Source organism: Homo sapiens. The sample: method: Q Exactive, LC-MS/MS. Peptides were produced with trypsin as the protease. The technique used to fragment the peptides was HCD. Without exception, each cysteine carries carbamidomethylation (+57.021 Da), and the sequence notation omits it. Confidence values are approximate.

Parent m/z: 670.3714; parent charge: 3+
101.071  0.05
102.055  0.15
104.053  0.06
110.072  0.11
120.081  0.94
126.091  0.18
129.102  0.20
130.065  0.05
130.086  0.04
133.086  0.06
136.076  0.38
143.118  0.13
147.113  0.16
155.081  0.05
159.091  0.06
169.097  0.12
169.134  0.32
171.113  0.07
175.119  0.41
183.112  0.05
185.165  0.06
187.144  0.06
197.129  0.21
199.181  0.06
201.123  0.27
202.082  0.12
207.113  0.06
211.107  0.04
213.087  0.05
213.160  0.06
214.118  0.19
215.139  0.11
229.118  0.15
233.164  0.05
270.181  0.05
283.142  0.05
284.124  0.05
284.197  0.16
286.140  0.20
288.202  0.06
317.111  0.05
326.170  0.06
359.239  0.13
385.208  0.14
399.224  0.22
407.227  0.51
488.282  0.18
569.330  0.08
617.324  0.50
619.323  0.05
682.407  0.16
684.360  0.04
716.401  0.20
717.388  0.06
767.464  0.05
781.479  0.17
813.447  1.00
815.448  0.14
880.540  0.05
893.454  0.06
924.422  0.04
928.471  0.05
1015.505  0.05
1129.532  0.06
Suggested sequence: (+42.01)-LGILDKVVNSDPVEEAIR 50%; else LGILDK(+42.01)VVNSDPVEEAIR 45%
Positional isomers that this scan does not fully resolve.
Protein match: Peroxisomal bifunctional enzyme (EHHADH, Q08426) | Taxon: Homo sapiens | Observed mass: 2008.092 Da
Fragment matches for the leading candidate:
175.119 y1
288.202 y2
359.239 y3
488.282 y4
617.324 y5
716.401 y6
813.447 y7
407.227 y7 2+
928.471 y8
1015.505 y9
1129.532 y10
682.407 b6
781.479 b7
880.540 b8
284.197 internal-GIL
317.111 internal-NSD
326.170 internal-PVE
399.224 internal-GILD
102.055 imm. E